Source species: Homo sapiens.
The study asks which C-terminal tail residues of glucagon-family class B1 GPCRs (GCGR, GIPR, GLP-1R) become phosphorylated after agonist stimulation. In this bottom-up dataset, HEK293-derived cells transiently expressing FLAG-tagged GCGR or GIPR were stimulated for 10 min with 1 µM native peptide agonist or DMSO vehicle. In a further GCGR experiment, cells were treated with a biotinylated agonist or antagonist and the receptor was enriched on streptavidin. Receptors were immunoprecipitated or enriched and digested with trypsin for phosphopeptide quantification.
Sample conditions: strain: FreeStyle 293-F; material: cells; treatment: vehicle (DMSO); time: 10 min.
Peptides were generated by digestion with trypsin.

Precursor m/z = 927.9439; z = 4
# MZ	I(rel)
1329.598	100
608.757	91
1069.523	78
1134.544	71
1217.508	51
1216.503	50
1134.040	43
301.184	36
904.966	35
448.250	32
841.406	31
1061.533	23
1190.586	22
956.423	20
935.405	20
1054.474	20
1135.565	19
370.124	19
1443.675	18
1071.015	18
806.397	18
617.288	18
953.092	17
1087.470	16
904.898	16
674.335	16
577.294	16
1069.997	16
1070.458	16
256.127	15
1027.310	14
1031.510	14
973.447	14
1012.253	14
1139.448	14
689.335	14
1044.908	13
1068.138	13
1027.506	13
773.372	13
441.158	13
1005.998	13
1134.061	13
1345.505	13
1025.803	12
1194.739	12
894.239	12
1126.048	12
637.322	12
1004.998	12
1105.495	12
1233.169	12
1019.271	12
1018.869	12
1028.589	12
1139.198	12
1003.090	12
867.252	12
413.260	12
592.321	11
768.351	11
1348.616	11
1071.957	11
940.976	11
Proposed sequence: FFVHFYDMEIIEEEAFLAWKEDITQEFPGK
How sure: 90%
Lower-ranked matches: none
Precursor error: -1.9 ppm; Explained intensity: 54%; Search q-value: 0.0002; From protein: Eukaryotic translation initiation factor 4 gamma 2 (EIF4G2, P78344); Protein's organism: Homo sapiens; Measured neutral mass: 3707.746 Da
Peak identities: y3 301.184; y4 448.250; y5 577.294; y7 806.397; y15^2+ 904.966; y17^2+ 1004.998; y18^2+ 1069.523; y19^2+ 1134.040; y20^2+ 1190.586; b6 841.406; b7 956.423; b8 1087.470; b9 1216.503; b9^2+ 608.757; b10 1329.598; y11-H2O^2+ 637.322; b23-NH3^2+ 1443.675; y19^2+ isotope 1134.544; b9 isotope 1217.508